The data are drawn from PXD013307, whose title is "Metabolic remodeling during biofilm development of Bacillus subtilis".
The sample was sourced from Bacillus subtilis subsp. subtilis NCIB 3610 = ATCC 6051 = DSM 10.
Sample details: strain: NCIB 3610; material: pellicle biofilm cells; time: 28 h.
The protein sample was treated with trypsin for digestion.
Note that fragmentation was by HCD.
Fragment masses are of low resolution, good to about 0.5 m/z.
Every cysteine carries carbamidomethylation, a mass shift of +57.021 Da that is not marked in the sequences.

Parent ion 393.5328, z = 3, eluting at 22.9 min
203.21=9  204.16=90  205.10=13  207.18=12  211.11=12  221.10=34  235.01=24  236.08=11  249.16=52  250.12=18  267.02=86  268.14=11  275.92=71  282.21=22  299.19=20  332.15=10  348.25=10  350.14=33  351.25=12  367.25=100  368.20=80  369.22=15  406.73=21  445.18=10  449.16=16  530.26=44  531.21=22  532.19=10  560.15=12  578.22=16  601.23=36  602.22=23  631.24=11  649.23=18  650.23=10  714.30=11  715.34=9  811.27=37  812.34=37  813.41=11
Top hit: TEHPLAYYGK
Posterior probability: 99%
PTMs: none; Formula: C55H79N13O16; Monoisotopic mass: 1177.5768 Da; Precursor mass error: -0.2 ppm; Intensity explained: 36%; Backbone bonds with an ion: 6 of 9; Taxon: Bacillus subtilis
Fragment matches: 204.16 y(2); 367.25 y(3); 530.26 y(4); 601.23 y(5); 714.30 y(6); 811.27 y(7); 578.22 b(5); 649.23 b(6); 631.24 b(6)-H2O; 350.14 b(3)-H2O or y(3)-NH3